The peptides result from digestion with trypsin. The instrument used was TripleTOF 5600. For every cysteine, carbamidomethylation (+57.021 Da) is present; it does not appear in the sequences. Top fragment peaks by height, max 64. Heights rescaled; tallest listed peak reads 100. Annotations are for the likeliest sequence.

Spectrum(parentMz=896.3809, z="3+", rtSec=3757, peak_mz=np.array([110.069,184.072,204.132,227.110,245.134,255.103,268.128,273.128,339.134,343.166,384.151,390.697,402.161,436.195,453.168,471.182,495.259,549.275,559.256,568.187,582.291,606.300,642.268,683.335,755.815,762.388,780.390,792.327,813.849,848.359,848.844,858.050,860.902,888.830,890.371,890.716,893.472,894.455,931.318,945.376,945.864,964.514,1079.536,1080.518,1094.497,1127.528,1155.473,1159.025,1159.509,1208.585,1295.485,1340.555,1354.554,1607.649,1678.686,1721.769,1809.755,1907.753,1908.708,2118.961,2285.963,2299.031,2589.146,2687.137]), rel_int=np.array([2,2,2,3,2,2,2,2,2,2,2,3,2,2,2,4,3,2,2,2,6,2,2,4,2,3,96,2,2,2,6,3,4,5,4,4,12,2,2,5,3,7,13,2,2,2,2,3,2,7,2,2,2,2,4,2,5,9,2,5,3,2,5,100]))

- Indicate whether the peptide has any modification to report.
  Yes, report phosphorylation on S6.

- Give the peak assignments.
  204.132 → y2
495.259 → y5
582.291 → y6
683.335 → y7
780.390 → y8
390.697 → y8++
893.472 → y9
964.514 → y10
1079.536 → y11
1208.585 → y12
860.902 → y16++
2118.961 → y20
2285.963 → y21
402.161 → b5
1907.753 → b18
762.388 → y8-H2O
1094.497 → y21-H3PO4++
1159.025 → y22-H3PO4++
184.072 → b3-H2O
384.151 → b5-H2O
471.182 → b6-H3PO4
755.815 → b15-H3PO4++
848.844 → b17-H3PO4++
888.830 → b17-H2O++
1809.755 → b18-H3PO4
945.376 → b18-H2O++
945.864 → b18-NH3++
890.371 → p-H2O+++
890.716 → p-NH3+++
2687.137 → p
110.069 → imm H

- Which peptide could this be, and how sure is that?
  GGSAES(ph)PDSVHNNFEDALPTSGSFGK (good, 95%)

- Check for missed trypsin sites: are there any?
  Missed cleavages: none.

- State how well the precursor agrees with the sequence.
  Theoretical m/z 896.3801; mass error +0.9 ppm.